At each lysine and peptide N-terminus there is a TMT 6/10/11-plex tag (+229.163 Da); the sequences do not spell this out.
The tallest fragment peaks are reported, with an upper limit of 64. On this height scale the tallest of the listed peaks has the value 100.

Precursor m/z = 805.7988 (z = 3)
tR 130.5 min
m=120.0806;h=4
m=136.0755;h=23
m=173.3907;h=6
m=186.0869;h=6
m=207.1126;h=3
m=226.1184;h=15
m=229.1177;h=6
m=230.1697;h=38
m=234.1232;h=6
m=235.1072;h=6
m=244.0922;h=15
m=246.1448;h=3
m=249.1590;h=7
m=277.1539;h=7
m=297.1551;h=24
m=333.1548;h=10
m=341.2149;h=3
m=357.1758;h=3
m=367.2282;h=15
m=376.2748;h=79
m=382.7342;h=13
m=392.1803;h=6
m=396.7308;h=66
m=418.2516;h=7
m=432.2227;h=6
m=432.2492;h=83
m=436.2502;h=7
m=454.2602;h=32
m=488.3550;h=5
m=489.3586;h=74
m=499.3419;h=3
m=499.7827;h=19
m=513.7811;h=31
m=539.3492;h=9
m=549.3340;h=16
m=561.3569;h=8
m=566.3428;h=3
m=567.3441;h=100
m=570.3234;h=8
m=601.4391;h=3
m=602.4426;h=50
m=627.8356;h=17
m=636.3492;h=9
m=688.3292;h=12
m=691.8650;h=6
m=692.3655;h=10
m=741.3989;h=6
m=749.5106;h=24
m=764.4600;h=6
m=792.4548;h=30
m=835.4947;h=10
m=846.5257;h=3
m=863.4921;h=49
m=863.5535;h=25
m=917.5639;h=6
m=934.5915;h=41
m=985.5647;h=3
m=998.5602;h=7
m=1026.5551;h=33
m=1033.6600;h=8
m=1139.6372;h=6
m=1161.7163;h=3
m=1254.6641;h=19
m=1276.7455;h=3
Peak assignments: 376.2748 (y1), 489.3586 (y2), 602.4426 (y3), 749.5106 (y4), 863.5535 (y5), 934.5915 (y6), 1033.6600 (y7), 1161.7163 (y8), 1276.7455 (y9), 367.2282 (b1), 454.2602 (b2), 567.3441 (b3), 792.4548 (b5), 396.7308 (b5²⁺), 863.4921 (b6), 432.2492 (b6²⁺), 1026.5551 (b7), 513.7811 (b7²⁺), 1139.6372 (b8), 570.3234 (b8²⁺), 1254.6641 (b9), 627.8356 (b9²⁺), 691.8650 (b10²⁺), 741.3989 (b11²⁺), 846.5257 (y5-NH3), 917.5639 (y6-NH3), 436.2502 (b2-H2O), 549.3340 (b3-H2O), 539.3492 (a3), 764.4600 (a5), 835.4947 (a6), 998.5602 (a7), 186.0869 (internal AN), 207.1126 (internal AY-CO), 226.1184 (internal PQ), 229.1177 (internal LD), 235.1072 (internal AY), 244.0922 (internal DQ), 249.1590 (internal YL-CO), 277.1539 (internal YL), 297.1551 (internal PQA), 333.1548 (internal ANF), 357.1758 (internal LDQ), 392.1803 (internal YLD), 432.2227 (internal VANF), 688.3292 (internal PQAYLD), 120.0806 (imm(F)), 136.0755 (imm(Y)), 230.1697 (whole tag)
Candidate: HSLPQAYLDQVANFIIK - 0.99
Mods: only the fixed ones
Formula: C107[13C]8H181N25[15N]2O29
Bond coverage: 15 of 16
Organism: Drosophila melanogaster
Measured neutral mass: 2414.375 Da
Order not shown by the fragments: P4-Q5

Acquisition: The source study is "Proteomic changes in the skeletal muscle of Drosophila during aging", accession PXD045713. Organism of origin: Drosophila melanogaster. Conditions of this sample: run type: fraction series; strain: w1118; material: thorax (skeletal muscle), male; mixed conditions: age 1 week and 8 weeks; fraction: 10. The protein sample was treated with trypsin for digestion. Peptides were fragmented with HCD and the spectra were recorded on Orbitrap Fusion.